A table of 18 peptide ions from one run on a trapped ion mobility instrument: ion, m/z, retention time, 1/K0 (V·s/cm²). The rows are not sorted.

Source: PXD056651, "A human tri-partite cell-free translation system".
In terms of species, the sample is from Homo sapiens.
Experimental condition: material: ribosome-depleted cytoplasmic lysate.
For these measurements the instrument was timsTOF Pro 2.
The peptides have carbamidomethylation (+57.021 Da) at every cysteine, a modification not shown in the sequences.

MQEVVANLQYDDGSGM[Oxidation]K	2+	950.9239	55.1	1.106
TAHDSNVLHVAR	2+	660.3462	18.6	0.973
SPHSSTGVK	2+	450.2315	3.2	0.747
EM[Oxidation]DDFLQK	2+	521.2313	35.2	0.859
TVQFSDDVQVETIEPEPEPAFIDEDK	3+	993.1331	91.9	1.033
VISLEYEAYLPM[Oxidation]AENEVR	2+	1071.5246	89.4	1.194
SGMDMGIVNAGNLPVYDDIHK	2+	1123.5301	83.5	1.276
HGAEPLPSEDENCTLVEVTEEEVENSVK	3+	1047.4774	91.6	1.171
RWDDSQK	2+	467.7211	9.2	0.804
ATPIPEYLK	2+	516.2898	57.4	0.825
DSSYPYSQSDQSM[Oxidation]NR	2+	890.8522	23.6	1.039
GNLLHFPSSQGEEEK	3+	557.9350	49.3	0.818
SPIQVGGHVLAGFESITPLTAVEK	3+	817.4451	99.5	0.937
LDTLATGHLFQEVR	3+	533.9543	69.0	0.819
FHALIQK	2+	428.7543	26.3	0.774
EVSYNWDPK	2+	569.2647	45.6	0.878
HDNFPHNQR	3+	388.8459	9.0	0.723
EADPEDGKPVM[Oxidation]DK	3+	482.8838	12.0	0.803